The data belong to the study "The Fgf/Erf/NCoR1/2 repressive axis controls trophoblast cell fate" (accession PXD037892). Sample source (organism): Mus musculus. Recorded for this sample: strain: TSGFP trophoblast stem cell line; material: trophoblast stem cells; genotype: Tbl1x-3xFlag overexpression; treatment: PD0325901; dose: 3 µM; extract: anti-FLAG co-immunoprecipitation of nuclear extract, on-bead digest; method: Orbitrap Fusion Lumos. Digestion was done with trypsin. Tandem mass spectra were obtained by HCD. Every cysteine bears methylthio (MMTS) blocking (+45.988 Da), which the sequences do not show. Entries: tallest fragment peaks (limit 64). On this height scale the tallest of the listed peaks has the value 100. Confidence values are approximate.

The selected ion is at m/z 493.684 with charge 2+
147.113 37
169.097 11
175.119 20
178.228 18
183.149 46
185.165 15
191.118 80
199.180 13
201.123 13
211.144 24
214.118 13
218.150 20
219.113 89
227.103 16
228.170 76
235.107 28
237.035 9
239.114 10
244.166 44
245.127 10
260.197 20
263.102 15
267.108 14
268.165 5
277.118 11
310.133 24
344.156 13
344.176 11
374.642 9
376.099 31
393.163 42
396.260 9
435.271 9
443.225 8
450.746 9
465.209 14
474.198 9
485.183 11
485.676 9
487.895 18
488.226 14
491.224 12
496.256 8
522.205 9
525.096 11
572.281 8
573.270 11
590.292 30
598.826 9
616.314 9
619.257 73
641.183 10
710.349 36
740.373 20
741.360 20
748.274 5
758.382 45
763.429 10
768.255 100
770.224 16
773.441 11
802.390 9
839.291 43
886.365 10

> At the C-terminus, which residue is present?
The residue is lysine (K).

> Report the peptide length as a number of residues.
Peptide length = 8 residues.

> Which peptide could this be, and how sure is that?
FACPECPK - 99%

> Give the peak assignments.
768.255,y6
219.113,b2
191.118,a2
619.257,y5
244.166,y2
839.291,y7
393.163,y3
147.113,y1
376.099,internal CPE
310.133,y5²⁺
525.096,internal CPEC
522.205,y4